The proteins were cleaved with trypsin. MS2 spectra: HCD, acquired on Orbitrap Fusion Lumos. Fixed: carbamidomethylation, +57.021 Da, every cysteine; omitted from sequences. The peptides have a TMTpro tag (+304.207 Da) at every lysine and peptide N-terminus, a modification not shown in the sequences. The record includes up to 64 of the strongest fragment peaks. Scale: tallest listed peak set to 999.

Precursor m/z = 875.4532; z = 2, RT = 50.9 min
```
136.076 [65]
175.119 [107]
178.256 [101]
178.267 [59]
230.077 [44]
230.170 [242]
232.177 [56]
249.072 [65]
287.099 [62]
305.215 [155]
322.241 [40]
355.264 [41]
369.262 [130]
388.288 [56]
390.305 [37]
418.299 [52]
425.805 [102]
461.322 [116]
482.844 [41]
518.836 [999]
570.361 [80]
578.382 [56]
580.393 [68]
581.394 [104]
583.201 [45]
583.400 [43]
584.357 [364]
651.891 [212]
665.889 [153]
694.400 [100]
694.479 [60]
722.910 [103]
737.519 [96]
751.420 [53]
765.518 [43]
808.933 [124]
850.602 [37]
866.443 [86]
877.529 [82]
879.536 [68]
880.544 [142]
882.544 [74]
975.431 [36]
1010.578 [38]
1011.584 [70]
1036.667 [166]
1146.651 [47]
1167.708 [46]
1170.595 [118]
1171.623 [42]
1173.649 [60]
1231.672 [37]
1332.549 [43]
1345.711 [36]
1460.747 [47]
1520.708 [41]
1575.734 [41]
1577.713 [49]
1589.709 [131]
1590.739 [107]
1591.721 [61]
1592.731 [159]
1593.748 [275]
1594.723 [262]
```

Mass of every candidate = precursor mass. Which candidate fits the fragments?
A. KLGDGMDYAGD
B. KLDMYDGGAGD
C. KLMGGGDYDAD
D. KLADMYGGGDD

The answer is D. Matched b and y ions: 3 for A, 3 for B, 3 for C and 12 for D.

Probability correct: 99%
Annotated peaks:
| m/z | ion |
|---|---|
| 136.08 | immonium Y |
| 230.08 | internal-GGD |
| 249.07 | y2 |
| 287.10 | internal-GGGD |
| 305.22 | tag ion |
| 583.20 | y6 |
| 584.36 | b5^2+ |
| 665.89 | b6^2+ |
| 694.40 | b7^2+ |
| 722.91 | b8^2+ |
| 737.52 | b1 |
| 751.42 | b9^2+ |
| 808.93 | b10^2+ |
| 850.60 | b2 |
| 866.44 | precursor-18^2+ |
| 1036.67 | b4 |
| 1167.71 | b5 |